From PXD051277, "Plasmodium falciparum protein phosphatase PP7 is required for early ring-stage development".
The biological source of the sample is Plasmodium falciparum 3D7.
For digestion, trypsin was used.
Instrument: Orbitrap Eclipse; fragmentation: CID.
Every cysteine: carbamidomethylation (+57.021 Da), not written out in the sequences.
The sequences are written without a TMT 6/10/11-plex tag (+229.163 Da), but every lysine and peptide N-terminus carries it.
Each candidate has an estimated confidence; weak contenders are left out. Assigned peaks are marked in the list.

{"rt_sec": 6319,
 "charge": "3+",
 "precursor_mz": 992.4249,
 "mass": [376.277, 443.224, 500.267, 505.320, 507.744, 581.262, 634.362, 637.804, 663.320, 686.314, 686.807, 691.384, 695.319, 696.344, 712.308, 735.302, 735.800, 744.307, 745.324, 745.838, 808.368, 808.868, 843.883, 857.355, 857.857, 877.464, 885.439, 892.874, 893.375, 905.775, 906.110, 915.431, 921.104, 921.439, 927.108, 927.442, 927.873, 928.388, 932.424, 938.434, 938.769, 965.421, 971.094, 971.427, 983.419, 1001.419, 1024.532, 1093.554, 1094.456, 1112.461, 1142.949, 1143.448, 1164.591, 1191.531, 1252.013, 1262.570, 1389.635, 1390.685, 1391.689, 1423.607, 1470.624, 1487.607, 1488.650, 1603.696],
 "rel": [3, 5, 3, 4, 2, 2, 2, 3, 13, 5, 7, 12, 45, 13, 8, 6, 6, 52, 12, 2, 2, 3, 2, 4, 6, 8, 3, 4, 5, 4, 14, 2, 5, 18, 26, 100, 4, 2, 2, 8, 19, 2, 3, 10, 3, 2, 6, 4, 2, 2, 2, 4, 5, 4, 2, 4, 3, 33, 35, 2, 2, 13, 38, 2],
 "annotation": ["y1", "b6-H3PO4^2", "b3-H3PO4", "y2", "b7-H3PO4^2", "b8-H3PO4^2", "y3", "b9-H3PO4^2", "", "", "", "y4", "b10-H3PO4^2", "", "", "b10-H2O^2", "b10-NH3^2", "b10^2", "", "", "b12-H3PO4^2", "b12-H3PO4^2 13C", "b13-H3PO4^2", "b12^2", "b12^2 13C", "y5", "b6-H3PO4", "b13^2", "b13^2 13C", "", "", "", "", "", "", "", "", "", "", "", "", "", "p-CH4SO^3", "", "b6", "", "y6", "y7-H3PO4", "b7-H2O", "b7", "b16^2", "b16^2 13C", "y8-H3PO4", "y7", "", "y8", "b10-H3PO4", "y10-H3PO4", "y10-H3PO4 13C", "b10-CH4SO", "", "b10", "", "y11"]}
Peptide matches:
1) S[Phospho]NSRNDEM[Oxidation]LDPEAS[Phospho]FWGEEK | moderate, 65%
2) SNS[Phospho]RNDEM[Oxidation]LDPEAS[Phospho]FWGEEK | very low, 30%
Same sequence; the site is what is uncertain.
Protein: Apical membrane antigen 1 (PF3D7_1133400, Q7KQK5)
Species: Plasmodium falciparum